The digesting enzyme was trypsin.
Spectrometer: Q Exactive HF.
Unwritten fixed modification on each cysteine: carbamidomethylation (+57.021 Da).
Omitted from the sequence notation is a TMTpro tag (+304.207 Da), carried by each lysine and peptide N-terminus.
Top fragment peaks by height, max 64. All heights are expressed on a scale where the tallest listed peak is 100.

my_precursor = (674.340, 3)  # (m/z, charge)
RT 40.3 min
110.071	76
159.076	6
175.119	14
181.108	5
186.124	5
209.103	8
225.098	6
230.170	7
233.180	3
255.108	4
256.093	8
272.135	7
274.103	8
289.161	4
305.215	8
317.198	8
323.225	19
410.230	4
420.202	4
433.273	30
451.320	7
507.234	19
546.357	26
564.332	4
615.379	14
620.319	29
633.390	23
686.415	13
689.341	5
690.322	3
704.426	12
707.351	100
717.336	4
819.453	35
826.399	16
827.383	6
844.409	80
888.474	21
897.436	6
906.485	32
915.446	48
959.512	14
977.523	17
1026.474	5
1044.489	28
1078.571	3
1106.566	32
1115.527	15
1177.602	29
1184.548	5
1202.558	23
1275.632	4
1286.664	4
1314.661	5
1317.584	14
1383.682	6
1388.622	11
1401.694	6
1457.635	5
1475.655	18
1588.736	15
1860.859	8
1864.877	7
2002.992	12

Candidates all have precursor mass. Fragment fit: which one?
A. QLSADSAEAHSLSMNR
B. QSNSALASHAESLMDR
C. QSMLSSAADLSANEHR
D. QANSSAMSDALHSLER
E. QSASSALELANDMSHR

Answer: A
How many b and y ions match? 26 for A, 3 for B, 3 for C, 3 for D and 4 for E.

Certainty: confident
Interpreted peaks: 110.071 (immonium H), 159.076 (int SA), 175.119 (y1), 181.108 (int AH-28), 209.103 (int AH), 225.098 (int HS), 256.093 (int SAD-18), 272.135 (y2-17), 274.103 (int SAD), 289.161 (y2), 305.215 (cleaved tag), 420.202 (y3), 433.273 (b1), 507.234 (y4), 546.357 (b2), 615.379 (b3-18), 620.319 (y5), 633.390 (b3), 686.415 (b4-18), 689.341 (y6-18), 690.322 (y6-17), 704.426 (b4), 707.351 (y6), 819.453 (b5), 826.399 (y7-18), 827.383 (y7-17), 844.409 (y7), 888.474 (b6-18), 897.436 (y8-18), 906.485 (b6), 915.446 (y8), 959.512 (b7-18), 977.523 (b7), 1026.474 (y9-18), 1044.489 (y9), 1078.571 (a8), 1106.566 (b8), 1115.527 (y10), 1177.602 (b9), 1184.548 (y11-18), 1202.558 (y11), 1286.664 (a10), 1314.661 (b10), 1317.584 (y12), 1383.682 (b11-18), 1388.622 (y13), 1401.694 (b11), 1457.635 (y14-18), 1475.655 (y14), 1588.736 (y15)